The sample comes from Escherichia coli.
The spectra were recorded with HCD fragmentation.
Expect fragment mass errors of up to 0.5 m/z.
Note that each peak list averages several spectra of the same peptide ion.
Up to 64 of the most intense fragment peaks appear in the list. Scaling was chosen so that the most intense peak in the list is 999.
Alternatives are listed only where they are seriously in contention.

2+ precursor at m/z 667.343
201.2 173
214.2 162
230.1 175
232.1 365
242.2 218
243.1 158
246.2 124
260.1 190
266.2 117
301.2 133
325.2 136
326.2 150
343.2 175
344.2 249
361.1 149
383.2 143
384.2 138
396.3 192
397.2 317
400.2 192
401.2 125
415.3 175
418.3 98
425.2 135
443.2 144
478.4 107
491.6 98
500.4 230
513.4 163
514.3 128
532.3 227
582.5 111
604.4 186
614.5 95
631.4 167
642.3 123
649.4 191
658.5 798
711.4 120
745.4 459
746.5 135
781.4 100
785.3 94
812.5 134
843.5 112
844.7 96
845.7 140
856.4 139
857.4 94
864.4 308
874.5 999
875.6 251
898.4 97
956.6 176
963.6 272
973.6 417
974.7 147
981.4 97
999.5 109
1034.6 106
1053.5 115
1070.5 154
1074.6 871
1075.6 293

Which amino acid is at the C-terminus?
Lysine, symbol K.

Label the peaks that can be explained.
{"y2 +VK": 246.2, "y4 +TA": 418.3, "y5 +N": 532.3, "y6 +V": 631.4, "y7 +N": 745.4, "y8 +E": 874.5, "y9 +V": 973.6, "y10 +T": 1074.6, "b2 +QM": 260.1, "b3 +T": 361.1, "y8-H2O": 856.4, "b2-H2O": 242.2, "b3-H2O": 343.2, "b3-NH3": 344.2, "b4-NH3": 443.2, "b8-H2O": 898.4, "b9-H2O": 999.5, "b10-H2O": 1070.5, "a2": 232.1, "precursor-H2O++": 658.5, "y7 isotope": 746.5, "y8 isotope": 875.6, "y9 isotope": 974.7, "y10 isotope": 1075.6}

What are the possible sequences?
QMTVENVNTAVK (very high, 99%)

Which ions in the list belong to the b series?
b2 and b3.

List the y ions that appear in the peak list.
y2, y4, y5, y6, y7, y8, y9 and y10.

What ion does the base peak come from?
The signal at m/z 874.5 is annotated y8: the last 8 residues (ENVNTAVK), charge 1+.

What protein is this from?
Probable zinc protease PqqL (pqqL, P31828), residues 903 to 914.